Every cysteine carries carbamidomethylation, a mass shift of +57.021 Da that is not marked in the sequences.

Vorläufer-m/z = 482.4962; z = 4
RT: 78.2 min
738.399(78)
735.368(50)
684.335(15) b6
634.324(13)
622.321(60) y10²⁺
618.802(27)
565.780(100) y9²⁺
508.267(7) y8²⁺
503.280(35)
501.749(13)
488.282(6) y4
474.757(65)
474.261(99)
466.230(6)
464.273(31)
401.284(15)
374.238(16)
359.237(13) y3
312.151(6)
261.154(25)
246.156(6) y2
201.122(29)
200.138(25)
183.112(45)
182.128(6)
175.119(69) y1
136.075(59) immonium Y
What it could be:
- TKYAGYIDRQQDEIAR (prob. 0.90)
Elemental formula: C83H131N25O28; Theoretical neutral mass: 1925.9595 Da; Backbone bonds with an ion: 7 of 15; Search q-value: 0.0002; Organism: Pseudomonas putida; Observed mass: 1925.956 Da; Order taken from the database: T1-Y6, R9-D12

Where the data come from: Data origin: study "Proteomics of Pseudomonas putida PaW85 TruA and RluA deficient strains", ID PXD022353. The specimen is from Pseudomonas putida KT2440. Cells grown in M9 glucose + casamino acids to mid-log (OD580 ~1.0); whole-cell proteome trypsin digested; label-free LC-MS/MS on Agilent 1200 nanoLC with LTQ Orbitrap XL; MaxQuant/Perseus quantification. Experimental condition: strain: PaW85 (KT2440 isogenic); material: whole cells; genotype: rluA deletion; medium: M9 glucose + casamino acids; time: mid-log phase. Peptides were generated by digestion with trypsin. Spectra from LTQ Orbitrap XL.